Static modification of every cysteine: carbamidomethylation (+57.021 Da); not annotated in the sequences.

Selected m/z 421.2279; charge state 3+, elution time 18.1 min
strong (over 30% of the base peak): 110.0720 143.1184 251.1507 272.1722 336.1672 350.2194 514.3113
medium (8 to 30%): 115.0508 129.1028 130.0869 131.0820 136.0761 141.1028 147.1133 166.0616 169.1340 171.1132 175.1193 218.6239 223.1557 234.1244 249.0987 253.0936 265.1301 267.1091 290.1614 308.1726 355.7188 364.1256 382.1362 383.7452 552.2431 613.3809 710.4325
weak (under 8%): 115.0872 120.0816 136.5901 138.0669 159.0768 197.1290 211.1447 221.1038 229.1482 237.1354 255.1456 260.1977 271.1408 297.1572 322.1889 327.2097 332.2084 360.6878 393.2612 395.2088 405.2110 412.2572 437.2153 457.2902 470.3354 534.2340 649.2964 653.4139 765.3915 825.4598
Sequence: GIEHDPVK[GG]PR (confidence 98%)
Mods: a diglycine remnant of ubiquitin on K8
Formula: C54H88N18O17
Mass error: +3.5 ppm
Explained intensity: 37%
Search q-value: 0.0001
Protein match: DNA polymerase eta (POLH, Q9Y253)
Precursor neutral mass: 1260.662 Da
Assigned peaks: y1+ = 175.1193, y2+ = 272.1722, y2++ = 136.5901, y3+ = 514.3113, y4+ = 613.3809, y5+ = 710.4325, y5++ = 355.7188, y6+ = 825.4598, b2+ = 171.1132, b4+ = 437.2153, b5+ = 552.2431, b6+ = 649.2964, y2-NH3+ = 255.1456, b5-H2O+ = 534.2340, a2+ = 143.1184, int EHD-H2O = 364.1256, int EHD = 382.1362, Imm-H = 110.0720

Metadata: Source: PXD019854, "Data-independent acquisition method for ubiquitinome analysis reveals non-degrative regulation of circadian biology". Species of origin: Homo sapiens. The sample: strain: U2OS; material: cells; treatment: MG132 (proteasome inhibitor); dose: 10 µM; time: 4 h; medium: DMEM with 10% fetal bovine serum; extract: diGly (K-ε-GG) antibody enrichment; fraction: pool P1. Protease used: trypsin. The measurements used Q Exactive as the mass spectrometer and HCD for fragmentation.